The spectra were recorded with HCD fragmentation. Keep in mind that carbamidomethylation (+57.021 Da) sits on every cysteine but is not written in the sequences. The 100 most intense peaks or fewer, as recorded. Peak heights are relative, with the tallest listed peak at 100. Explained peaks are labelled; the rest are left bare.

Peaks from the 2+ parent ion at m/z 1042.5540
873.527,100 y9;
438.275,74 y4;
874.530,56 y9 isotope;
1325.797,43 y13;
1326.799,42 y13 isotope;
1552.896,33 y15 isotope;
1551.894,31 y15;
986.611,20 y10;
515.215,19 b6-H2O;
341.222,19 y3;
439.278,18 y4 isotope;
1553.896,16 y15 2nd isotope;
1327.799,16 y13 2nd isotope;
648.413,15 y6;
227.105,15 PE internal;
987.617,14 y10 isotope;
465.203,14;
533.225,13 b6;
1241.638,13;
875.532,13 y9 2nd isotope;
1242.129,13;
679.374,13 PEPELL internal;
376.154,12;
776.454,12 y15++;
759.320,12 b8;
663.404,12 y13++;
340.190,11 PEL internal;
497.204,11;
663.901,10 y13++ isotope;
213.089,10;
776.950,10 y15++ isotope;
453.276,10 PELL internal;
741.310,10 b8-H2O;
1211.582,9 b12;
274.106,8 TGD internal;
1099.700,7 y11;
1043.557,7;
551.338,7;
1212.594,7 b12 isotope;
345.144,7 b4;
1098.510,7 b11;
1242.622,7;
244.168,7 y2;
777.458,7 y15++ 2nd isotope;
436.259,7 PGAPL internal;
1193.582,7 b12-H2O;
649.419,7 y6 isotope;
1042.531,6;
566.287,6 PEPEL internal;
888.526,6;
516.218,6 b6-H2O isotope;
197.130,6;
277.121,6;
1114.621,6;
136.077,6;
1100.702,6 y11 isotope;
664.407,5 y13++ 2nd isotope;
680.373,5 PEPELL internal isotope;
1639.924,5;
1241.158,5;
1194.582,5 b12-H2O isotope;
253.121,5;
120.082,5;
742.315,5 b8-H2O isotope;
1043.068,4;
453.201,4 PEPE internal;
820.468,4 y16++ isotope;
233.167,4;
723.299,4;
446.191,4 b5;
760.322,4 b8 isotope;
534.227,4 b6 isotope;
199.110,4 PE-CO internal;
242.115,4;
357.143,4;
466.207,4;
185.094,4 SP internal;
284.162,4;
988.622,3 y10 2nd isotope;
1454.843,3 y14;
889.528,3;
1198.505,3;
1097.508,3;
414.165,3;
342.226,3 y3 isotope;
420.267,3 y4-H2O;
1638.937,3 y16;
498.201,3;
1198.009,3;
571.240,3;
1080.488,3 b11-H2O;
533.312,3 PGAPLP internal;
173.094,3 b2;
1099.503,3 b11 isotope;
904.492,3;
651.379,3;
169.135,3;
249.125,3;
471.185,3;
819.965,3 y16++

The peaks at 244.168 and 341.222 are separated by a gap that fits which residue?
Spacing 97.054 -> proline (P), residue mass 97.053.

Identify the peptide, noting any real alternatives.
ATGDTSPEPELLPGAPLPPPK
ID confidence: almost certain, 99%
Not ruled out: n/a

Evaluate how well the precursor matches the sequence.
The calculated m/z comes out at 1042.5491, for an error of +4.7 ppm.

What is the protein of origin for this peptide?
Eukaryotic translation initiation factor 3 subunit G (EIF3G, O75821), residues 37 to 57.

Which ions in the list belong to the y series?
y2, y3, y4, y6, y9, y10, y11, y13, y14, y15 and y16.

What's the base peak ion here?
m/z 873.527 is assigned as y9, that is, the last 9 residues (PGAPLPPPK), charge 1+.